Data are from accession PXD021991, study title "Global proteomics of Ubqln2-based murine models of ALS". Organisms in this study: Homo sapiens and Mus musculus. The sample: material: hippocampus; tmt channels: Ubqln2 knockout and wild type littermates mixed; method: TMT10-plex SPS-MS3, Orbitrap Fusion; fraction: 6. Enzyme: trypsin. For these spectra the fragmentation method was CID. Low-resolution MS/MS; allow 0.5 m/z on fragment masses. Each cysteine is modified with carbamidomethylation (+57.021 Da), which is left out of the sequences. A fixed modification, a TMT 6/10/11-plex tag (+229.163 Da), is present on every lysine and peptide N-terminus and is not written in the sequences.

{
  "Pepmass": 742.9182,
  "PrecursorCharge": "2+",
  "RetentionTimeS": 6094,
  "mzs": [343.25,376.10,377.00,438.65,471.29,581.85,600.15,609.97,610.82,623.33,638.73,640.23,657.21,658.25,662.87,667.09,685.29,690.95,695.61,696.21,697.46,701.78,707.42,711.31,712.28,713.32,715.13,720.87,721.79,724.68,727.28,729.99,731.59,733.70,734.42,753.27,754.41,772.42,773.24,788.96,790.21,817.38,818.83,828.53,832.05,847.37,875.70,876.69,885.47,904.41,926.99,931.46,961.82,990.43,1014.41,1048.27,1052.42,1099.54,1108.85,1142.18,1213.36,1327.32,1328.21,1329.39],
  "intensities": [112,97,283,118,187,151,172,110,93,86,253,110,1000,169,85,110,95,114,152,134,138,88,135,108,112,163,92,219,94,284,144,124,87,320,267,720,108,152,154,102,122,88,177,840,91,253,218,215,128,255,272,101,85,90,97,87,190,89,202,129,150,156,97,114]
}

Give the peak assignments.
657.21: y6, 772.42: y7, 885.47: y8, 1014.41: y9, 343.25: b1, 471.29: b2, 600.15: b3, 713.32: b4, 828.53: b5, 1099.54: b8, 696.21: b4-17, 685.29: a4, 733.70: p-18(2+), 658.25: y6 13C

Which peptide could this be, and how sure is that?
LQELDLTGNPR (prob. 99%)